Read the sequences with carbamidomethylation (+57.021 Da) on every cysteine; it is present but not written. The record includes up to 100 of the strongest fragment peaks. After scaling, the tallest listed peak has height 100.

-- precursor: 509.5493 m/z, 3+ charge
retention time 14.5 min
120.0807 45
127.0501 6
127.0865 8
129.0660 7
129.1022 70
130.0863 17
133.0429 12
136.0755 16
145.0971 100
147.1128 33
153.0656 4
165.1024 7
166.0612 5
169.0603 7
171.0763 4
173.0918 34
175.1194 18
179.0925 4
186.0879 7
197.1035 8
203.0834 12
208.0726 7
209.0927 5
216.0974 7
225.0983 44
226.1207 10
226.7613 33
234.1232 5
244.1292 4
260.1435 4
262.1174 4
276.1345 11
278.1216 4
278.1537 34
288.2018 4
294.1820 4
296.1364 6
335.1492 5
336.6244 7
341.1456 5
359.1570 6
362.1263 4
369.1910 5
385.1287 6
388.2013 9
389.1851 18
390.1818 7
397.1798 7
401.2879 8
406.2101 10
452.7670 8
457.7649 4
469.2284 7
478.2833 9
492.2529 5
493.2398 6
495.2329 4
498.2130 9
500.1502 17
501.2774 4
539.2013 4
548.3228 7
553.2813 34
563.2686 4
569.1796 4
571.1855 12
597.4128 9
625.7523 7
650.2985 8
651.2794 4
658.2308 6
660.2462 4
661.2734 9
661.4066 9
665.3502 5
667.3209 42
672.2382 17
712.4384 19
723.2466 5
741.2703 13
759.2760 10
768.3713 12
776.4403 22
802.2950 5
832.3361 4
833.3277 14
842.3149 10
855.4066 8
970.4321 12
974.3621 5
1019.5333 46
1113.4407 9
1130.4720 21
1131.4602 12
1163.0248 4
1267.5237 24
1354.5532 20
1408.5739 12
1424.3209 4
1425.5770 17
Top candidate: TASHCDSTNFQMK
Match confidence: 99%
Close rivals: none in contention
Formula: C61H95N19O23S2 | Precursor mass error: -1.9 ppm | Backbone bonds with an ion: 12 of 12 | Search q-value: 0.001 | Measured neutral mass: 1525.626 Da | Specificity: one end was not made by the enzyme | Residues whose order the peaks leave open: none
Peak assignments: 145.0971 [a2+]; 129.1022 [y1-H2O+]; 120.0807 [immonium F]; 225.0983 [int. SH]; 667.3209 [y5+]; 173.0918 [b2+]; 278.1537 [y2+]; 553.2813 [y4+]; 147.1128 [y1+]; 1267.5237 [y10+]; 1130.4720 [y9+]; 1354.5532 [y11+]; 389.1851 [y3-NH3+]; 1425.5770 [y12+]; 130.0863 [y1-NH3+]; 672.2382 [b6+]; 741.2703 [b7-H2O+]; 1408.5739 [y12-NH3+]; 133.0429 [immonium C(cam)]; 970.4321 [y8+]; 768.3713 [y6+]; 276.1345 [int. FQ]; 406.2101 [y3+]; 759.2760 [b7+]; 842.3149 [b8-H2O+]; 388.2013 [y3-H2O+]; 1113.4407 [y9-NH3+]; 197.1035 [int. SH-CO]; 650.2985 [y5-NH3+]; 855.4066 [y7+]; 336.6244 [b6++]; 625.7523 [y10-NH3++]; 216.0974 [int. TN]; 397.1798 [b4+]; 385.1287 [int. SHC]; 296.1364 [int. ASH]; 234.1232 [int. NF-CO]; 369.1910 [a4+]; 974.3621 [b9+]; 262.1174 [int. NF]; 539.2013 [b5-H2O+]; 260.1435 [y2-H2O+]

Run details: Venoms from five sympatric pit viper species (Bothrocophias hyoprora, Bothrops taeniatus, Bothrops bilineatus smaragdinus, Bothrops brazili, Bothrops atrox) collected in the wild in the Amazon rainforest were compared. The aim was to see whether venom composition relates to arboreal versus terrestrial habitat or to species dispersal. Venom gland transcriptomes served as the database for shotgun proteomics of venoms pooled per species, each injected three times. Pooled venom per species (30 µg) reduced, alkylated, FASP trypsin digestion, StageTip C18 desalting; 100 ng injected in triplicate on PepMap Neo C18 nanoLC, Orbitrap Exploris 480, positive DDA top-20 HCD. The sample: material: venom (pooled per species); extract: in-solution tryptic digest (FASP); setting: wild-caught, Amazon rainforest. Protein cleavage by trypsin. Acquisition was done on Orbitrap Exploris 480.